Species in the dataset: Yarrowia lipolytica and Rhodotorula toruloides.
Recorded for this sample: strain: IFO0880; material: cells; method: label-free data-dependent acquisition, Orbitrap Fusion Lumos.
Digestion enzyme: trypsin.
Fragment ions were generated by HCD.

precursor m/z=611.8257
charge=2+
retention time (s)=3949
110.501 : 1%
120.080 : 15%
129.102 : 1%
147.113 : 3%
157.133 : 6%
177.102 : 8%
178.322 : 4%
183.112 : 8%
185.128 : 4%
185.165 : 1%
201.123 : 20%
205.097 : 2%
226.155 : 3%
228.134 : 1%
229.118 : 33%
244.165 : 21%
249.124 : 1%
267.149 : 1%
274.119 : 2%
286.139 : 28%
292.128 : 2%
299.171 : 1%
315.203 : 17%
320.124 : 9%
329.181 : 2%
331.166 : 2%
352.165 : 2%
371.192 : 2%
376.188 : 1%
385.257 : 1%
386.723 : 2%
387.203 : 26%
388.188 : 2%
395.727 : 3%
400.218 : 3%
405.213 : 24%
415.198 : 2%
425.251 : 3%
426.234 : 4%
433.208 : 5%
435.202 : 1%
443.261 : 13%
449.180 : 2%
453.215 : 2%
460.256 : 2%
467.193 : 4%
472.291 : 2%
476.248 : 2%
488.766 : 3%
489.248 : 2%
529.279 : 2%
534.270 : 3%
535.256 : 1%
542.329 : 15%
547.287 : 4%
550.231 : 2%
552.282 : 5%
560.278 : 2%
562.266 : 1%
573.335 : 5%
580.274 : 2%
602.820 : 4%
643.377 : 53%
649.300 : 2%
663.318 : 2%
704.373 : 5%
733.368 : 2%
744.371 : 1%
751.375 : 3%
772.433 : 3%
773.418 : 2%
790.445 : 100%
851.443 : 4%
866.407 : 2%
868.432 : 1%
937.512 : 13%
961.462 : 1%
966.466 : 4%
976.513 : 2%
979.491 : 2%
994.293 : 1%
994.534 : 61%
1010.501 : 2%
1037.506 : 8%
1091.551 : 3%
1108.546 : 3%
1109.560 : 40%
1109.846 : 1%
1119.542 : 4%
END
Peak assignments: 120.080 is immonium F; 129.102 is y1-H2O; 147.113 is y1; 177.102 is int. GF-CO; 201.123 is a2; 205.097 is int. GF; 226.155 is y2-H2O; 228.134 is int. VQ; 229.118 is b2; 244.165 is y2; 249.124 is int. FT; 286.139 is b3; 299.171 is int. VQA; 315.203 is y3; 320.124 is int. DGF; 329.181 is int. TVQ; 352.165 is int. GFF; 386.723 is y7-H2O 2+; 395.727 is y7 2+; 400.218 is int. TVQA; 405.213 is a4; 415.198 is b4-H2O; 425.251 is y4-H2O; 426.234 is y4-NH3; 433.208 is b4; 443.261 is y4; 453.215 is int. GFFT; 460.256 is y8-H2O 2+; 467.193 is int. DGFF; 476.248 is int. FTVQ; 488.766 is y9-H2O 2+; 542.329 is y5; 552.282 is a5; 562.266 is b5-H2O; 580.274 is b5; 602.820 is p-H2O 2+; 643.377 is y6; 663.318 is b6-H2O; 772.433 is y7-H2O; 773.418 is y7-NH3; 790.445 is y7; 937.512 is y8; 979.491 is b9; 994.534 is y9; 1091.551 is y10-H2O; 1109.560 is y10
Peptide: LDGFFTVQAPK (almost certain, 99%)
Modified residues: none | Molecular formula: C58H87N13O16 | Monoisotopic mass: 1221.6394 Da | Mass error: -2.1 ppm | Matched intensity: 80% | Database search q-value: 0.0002 | Residues whose order the peaks leave open: none
Further peaks fit a co-eluting peptide: LAADFMTSPLR/2 at m/z 611.32, with 185.128 is b2; 371.192 is b4; 385.257 is y3; 472.291 is y4; 573.335 is y5; 649.300 is b6; 704.373 is y6; 851.443 is y7; 966.466 is y8; 1037.506 is y9; 1108.546 is y10